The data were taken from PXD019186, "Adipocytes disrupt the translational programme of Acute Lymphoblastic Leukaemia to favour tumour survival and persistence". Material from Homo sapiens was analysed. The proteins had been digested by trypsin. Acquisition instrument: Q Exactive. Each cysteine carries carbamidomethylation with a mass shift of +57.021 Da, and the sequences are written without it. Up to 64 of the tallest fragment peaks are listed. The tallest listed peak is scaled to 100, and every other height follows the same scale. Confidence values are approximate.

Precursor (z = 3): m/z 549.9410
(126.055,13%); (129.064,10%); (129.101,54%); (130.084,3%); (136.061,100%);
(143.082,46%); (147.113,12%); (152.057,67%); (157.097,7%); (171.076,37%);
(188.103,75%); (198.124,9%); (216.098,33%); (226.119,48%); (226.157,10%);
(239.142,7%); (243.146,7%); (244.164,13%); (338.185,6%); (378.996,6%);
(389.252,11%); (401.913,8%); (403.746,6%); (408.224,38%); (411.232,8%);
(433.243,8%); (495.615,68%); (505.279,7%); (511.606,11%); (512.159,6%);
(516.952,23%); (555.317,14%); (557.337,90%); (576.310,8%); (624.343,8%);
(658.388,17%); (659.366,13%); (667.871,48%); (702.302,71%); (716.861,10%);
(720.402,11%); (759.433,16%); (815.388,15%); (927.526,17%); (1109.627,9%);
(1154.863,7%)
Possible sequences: {"NTPQLS(+79.97)PATTPANKK": "99%"}
Formula: C67H115N20O26P
Monoisotopic mass: 1646.8029 Da
Mass error: -1.0 ppm
Share of listed intensity explained: 38%
Bond coverage: 7 of 14
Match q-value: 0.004
Protein match: GTPase-activating protein and VPS9 domain-containing protein 1 (GAPVD1, Q14C86)
Residues: 461-475
Organism: Homo sapiens
Specificity: one end was not made by the enzyme
Assigned peaks: y5 (557.337) | a2 (188.103) | y1-H2O (129.101) | y13-H3PO4++ (667.871) | b2 (216.098) | y9 (927.526) | y6 (658.388) | y7 (759.433) | y11-H3PO4++ (555.317) | y1 (147.113) | y3 (389.252) | y13++ (716.861) | y11-H3PO4 (1109.627) | internal-PANK (411.232) | y1-NH3 (130.084)